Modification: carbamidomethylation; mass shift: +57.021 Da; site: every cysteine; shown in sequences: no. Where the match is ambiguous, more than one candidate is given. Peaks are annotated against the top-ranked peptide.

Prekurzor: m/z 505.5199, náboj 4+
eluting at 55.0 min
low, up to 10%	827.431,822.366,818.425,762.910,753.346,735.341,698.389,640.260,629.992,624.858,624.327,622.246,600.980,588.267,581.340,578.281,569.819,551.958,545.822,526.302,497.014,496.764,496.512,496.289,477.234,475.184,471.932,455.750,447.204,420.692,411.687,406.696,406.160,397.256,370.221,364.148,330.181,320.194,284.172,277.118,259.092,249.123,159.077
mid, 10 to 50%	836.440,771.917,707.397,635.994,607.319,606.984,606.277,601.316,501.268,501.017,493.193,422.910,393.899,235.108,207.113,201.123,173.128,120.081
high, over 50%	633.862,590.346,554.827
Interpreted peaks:
immonium F 120.08
int SA 159.08
a2 173.13
b2 201.12
int SF-CO 207.11
int SF 235.11
int FE-CO 249.12
int EE 259.09
int FE 277.12
y2 284.17
y5++ 320.19
b3-H2O 330.18
int SFE 364.15
y9+++ 370.22
y10+++ 393.90
y3 397.26
int FEE 406.16
y11+++ 422.91
y12+++ 471.93
b4 477.23
int SFEE 493.19
y8-H2O++ 496.29
parent-H2O++++ 501.02
parent-NH3++++ 501.27
y4 526.30
y9-H2O++ 545.82
y9++ 554.83
a5 578.28
y10-H2O++ 581.34
b5-H2O 588.27
y10++ 590.35
b5 606.28
y15+++ 606.98
y15+++ 13C 607.32
b11-H2O++ 624.33
y11-H2O++ 624.86
y11++ 633.86
y16+++ 635.99
y12-H2O++ 698.39
y12++ 707.40
b6-H2O 735.34
b6 753.35
y13-H2O++ 762.91
y13++ 771.92
b7-H2O 822.37
y14-H2O++ 827.43
y14++ 836.44
Top candidate: ISFEEFSAVVRDLEIHK
How sure: very strong
PTMs: none
Molecular formula: C92H143N23O28
Error: +1.6 ppm
Intensity explained: 90%
Bonds covered: 12 of 16

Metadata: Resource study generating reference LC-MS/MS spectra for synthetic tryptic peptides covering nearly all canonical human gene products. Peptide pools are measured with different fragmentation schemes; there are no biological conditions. The sample: run type: standard. The experiment used HCD for fragmentation. Source: synthetic peptides.